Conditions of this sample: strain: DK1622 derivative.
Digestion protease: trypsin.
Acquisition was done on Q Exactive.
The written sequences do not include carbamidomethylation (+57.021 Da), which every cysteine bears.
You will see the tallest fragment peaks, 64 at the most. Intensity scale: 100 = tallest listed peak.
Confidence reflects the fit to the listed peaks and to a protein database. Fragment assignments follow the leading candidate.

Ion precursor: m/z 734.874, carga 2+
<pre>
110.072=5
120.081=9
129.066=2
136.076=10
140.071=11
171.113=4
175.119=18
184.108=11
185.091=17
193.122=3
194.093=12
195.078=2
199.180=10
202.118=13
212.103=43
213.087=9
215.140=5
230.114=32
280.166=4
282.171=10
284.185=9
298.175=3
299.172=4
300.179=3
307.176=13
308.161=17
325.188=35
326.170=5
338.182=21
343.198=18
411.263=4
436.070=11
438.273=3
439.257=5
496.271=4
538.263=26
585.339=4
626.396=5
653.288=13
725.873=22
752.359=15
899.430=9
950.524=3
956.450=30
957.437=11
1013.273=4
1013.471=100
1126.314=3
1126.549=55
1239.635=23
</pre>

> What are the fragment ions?
y1 = 175.119 | y2 = 338.182 | y4 = 538.263 | y5 = 653.288 | y6 = 752.359 | y7 = 899.430 | y8 = 956.450 | y9 = 1013.471 | y10 = 1126.549 | y11 = 1239.635 | b2 = 230.114 | b3 = 343.198 | b2-H2O = 212.103 | b2-NH3 = 213.087 | b3-H2O = 325.188 | b3-NH3 = 326.170 | b4-H2O = 438.273 | b4-NH3 = 439.257 | a2 = 202.118 | prec-H2O^2+ = 725.873 | int LG = 171.113 | int TI = 215.140 | Imm-F = 120.081 | Imm-Y = 136.076

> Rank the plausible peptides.
QTILGGFVDAEYR [0.99]

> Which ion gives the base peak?
m/z 1013.471 = y9; the last 9 residues (GGFVDAEYR), charge 1+.